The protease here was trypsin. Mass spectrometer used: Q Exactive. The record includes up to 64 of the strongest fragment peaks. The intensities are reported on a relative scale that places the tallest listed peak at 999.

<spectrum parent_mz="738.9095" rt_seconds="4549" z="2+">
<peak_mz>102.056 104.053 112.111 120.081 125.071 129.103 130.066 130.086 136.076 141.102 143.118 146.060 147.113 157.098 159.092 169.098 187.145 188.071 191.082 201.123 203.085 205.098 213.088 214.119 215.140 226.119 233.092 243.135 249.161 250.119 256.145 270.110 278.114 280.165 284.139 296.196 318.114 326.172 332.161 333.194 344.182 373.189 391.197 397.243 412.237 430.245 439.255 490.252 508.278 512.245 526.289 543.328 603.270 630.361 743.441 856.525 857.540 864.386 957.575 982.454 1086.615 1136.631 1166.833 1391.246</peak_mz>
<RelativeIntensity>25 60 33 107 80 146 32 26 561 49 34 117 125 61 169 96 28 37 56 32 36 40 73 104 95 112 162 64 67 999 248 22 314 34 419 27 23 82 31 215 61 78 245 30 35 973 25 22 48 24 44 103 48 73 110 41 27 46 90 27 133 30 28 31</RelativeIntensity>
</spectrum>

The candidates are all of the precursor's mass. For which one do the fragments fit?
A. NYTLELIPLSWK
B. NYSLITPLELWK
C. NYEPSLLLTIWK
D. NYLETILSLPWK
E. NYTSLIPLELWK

The answer is D, NYLETILSLPWK.

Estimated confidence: 99%
Peak identities: 102.056 is immonium E; 129.103 is y1-H2O; 130.086 is y1-NH3; 136.076 is immonium Y; 147.113 is y1; 159.092 is immonium W; 187.145 is int. TI-CO; 201.123 is int. LS; 215.140 is int. TI; 243.135 is int. LE; 250.119 is a2; 256.145 is int. PW-CO; 278.114 is b2; 284.139 is int. PW; 326.172 is int. LET-H2O; 333.194 is y2; 344.182 is int. LET; 373.189 is b3-H2O; 391.197 is b3; 412.237 is y3-H2O; 430.245 is y3; 543.328 is y4; 603.270 is b5-H2O; 630.361 is y5; 743.441 is y6; 856.525 is y7; 957.575 is y8; 1086.615 is y9